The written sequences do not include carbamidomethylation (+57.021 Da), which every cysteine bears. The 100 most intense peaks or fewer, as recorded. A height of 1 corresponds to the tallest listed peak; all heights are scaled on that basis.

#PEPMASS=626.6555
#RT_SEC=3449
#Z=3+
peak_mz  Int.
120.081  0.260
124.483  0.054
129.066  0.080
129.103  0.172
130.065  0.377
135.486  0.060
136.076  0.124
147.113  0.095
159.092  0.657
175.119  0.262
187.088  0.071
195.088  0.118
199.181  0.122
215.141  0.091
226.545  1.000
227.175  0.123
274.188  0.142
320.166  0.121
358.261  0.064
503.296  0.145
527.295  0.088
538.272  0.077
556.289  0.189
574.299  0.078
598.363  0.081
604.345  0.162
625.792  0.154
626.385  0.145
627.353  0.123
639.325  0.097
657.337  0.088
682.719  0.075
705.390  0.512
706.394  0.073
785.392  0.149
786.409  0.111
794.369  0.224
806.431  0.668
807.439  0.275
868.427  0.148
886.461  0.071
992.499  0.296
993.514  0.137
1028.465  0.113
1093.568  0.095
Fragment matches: 175.119: y1 | 503.296: y4 | 604.345: y5 | 705.390: y6 | 806.431: y7 | 1093.568: y9 | 195.088: b2 | 556.289: b5 | 657.337: b6 | 785.392: b7 | 538.272: b5-H2O | 639.325: b6-H2O | 320.166: b6-H2O^2+ | 868.427: b8-H2O | 215.141: internal-LT | 120.081: immonium F | 159.092: immonium W | 706.394: y6 isotope | 807.439: y7 isotope
Suggested sequence: HGLTFTQTWTTTNTLR (confident, 99%)
Mods: none
Formula: C83H128N24O26
Calculated mass: 1876.9432 Da
Cleavages seen: 9 of 15
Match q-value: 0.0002
Measured neutral mass: 1876.945 Da

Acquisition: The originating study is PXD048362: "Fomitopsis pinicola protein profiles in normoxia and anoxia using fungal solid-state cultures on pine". Biological source: Fomitopsis pinicola. Digestion of the proteins employed trypsin. Acquisition instrument: Orbitrap Exploris 480.